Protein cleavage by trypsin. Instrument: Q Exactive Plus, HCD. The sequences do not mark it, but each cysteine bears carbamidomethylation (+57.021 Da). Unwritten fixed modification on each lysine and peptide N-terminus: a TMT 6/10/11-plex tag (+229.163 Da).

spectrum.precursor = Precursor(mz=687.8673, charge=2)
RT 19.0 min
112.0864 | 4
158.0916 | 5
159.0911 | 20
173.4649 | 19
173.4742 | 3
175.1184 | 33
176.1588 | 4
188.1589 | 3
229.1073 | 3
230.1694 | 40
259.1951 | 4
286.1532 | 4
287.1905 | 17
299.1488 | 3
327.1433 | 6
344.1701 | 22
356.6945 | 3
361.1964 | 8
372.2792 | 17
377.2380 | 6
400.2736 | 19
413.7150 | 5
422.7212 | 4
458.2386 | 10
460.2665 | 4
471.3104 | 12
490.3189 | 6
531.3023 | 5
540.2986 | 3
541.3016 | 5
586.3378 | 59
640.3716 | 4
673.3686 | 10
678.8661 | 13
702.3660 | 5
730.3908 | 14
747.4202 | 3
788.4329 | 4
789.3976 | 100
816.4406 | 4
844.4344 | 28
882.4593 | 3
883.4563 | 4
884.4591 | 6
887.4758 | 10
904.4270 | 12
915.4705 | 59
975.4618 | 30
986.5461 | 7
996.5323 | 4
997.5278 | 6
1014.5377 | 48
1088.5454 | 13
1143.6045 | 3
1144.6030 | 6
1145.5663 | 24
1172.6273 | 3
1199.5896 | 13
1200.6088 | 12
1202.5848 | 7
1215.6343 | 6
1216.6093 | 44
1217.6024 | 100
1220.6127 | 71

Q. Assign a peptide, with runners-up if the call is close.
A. GIADSGNAVWR
Confidence in the match: very high, 99%
Lower-ranked matches: nothing close

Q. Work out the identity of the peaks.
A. 112.0864 (R-NH3 immonium), 158.0916 (y1-NH3), 159.0911 (W immonium), 175.1184 (y1), 230.1694 (tag ion), 259.1951 (a1), 286.1532 (internal-VW), 287.1905 (b1), 344.1701 (y2-NH3), 361.1964 (y2), 372.2792 (a2), 400.2736 (b2), 460.2665 (y3), 471.3104 (b3), 531.3023 (y4), 586.3378 (b4), 673.3686 (b5), 678.8661 (parent-H2O^2+), 702.3660 (y6), 730.3908 (b6), 789.3976 (y7), 816.4406 (a7), 844.4344 (b7), 887.4758 (a8), 904.4270 (y8), 915.4705 (b8), 975.4618 (y9), 986.5461 (a9), 996.5323 (b9-H2O), 1014.5377 (b9), 1088.5454 (y10), 1172.6273 (a10), 1200.6088 (b10)